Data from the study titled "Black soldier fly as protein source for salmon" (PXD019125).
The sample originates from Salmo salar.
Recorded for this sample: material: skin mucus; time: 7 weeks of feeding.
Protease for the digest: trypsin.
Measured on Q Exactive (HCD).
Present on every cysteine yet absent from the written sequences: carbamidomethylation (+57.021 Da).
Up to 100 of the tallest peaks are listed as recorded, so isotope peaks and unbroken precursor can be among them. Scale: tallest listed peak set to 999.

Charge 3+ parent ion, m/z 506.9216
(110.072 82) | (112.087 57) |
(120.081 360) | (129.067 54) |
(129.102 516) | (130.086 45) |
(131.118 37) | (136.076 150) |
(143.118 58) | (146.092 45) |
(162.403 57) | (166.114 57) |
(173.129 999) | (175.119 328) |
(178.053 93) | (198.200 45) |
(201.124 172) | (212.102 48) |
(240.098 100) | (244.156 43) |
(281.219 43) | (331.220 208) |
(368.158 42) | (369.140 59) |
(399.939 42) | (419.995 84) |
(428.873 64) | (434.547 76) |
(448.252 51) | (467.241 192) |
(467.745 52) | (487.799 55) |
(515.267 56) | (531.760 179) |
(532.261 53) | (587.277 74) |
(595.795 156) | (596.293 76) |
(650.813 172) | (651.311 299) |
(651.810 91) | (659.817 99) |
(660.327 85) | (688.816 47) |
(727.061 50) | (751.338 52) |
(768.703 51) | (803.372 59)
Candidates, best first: {"SLQQELSAESDRR": "99%"}
Monoisotopic mass: 1517.7434 Da | Precursor error: -0.3 ppm | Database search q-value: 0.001
Labelled peaks: 112.09 R-NH3 immonium; 166.11 y2^2+; 173.13 a2; 175.12 y1; 201.12 b2; 331.22 y2; 467.24 y8^2+; 467.75 y8^2+ isotope; 515.27 y4-H2O; 531.76 y9^2+; 532.26 y9^2+ isotope; 587.28 y10-NH3^2+; 595.80 y10^2+; 596.29 y10^2+ isotope; 650.81 y11-H2O^2+; 651.31 y11-NH3^2+; 651.81 y11-NH3^2+ isotope; 659.82 y11^2+